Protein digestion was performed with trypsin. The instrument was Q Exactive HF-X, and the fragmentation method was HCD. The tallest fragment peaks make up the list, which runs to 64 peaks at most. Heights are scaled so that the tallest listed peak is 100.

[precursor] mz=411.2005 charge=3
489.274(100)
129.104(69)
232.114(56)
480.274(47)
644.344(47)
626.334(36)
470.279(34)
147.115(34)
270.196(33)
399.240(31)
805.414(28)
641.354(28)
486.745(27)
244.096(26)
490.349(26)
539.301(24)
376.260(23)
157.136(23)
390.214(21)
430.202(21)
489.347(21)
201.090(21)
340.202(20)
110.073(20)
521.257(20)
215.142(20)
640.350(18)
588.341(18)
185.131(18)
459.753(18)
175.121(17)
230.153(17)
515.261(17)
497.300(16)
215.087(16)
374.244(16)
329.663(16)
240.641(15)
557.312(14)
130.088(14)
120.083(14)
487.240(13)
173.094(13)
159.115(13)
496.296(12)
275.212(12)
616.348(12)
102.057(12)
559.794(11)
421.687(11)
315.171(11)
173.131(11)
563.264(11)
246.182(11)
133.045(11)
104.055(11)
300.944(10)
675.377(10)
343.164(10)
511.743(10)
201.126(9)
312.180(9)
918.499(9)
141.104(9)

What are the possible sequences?
C[+57.0215]VLSNHMSQR (99%)

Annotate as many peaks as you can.
232.114 = a2; 486.745 = y8^2; 390.214 = y3; 430.202 = y7^2; 110.073 = immonium H; 521.257 = y4; 175.121 = y1; 329.663 = y5^2; 421.687 = b7^2; 133.045 = a1; 104.055 = immonium M
Probably co-isolated: RLEASSVNGAVK/3 at m/z 410.90, with 147.115 = y1; 246.182 = y2; 270.196 = b2; 374.244 = y4; 399.240 = b3; 470.279 = b4; 557.312 = b5; 644.344 = b6